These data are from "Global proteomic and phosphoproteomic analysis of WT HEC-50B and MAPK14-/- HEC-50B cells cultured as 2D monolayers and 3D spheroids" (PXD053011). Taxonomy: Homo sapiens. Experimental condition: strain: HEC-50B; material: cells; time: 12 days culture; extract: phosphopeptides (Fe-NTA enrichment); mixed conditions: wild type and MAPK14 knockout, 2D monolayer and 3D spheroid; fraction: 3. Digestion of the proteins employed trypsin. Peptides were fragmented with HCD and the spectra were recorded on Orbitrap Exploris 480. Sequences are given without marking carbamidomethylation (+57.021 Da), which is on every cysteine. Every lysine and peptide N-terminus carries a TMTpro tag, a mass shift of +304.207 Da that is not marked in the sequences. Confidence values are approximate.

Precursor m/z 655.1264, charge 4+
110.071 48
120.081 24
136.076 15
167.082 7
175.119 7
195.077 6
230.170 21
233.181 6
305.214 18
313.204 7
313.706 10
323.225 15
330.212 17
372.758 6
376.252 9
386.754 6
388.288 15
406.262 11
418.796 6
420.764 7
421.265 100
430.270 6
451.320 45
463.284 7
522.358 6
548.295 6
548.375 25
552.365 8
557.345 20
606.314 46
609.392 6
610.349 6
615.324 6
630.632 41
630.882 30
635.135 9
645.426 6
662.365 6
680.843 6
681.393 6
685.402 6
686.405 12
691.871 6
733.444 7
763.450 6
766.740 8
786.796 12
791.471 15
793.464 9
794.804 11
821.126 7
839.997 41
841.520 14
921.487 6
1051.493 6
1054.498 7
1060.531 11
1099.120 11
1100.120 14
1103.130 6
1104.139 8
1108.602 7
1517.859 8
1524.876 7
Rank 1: TPRIS(ph)PPIKEEETK (0.99)
Theoretical neutral mass: 2616.4710 Da
Precursor mass error: +2.1 ppm
Cleavages seen: 8 of 13
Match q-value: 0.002
Source protein: Zinc finger CCCH domain-containing protein 14 (ZC3H14, Q6PJT7)
Measured neutral mass: 2616.476 Da
Fragment ions: 305.214 [intact tag] | 330.212 [b3²⁺] | 386.754 [b4²⁺] | 406.262 [b1] | 421.265 [b5-H3PO4²⁺] | 451.320 [y1] | 552.365 [y2] | 630.632 [prec-H3PO4⁴⁺] | 630.882 [prec-H3PO4⁴⁺ iso1] | 686.405 [y6²⁺] | 791.471 [y8²⁺] | 839.997 [b9²⁺] | 841.520 [b5-H3PO4] | 921.487 [b5-H2O]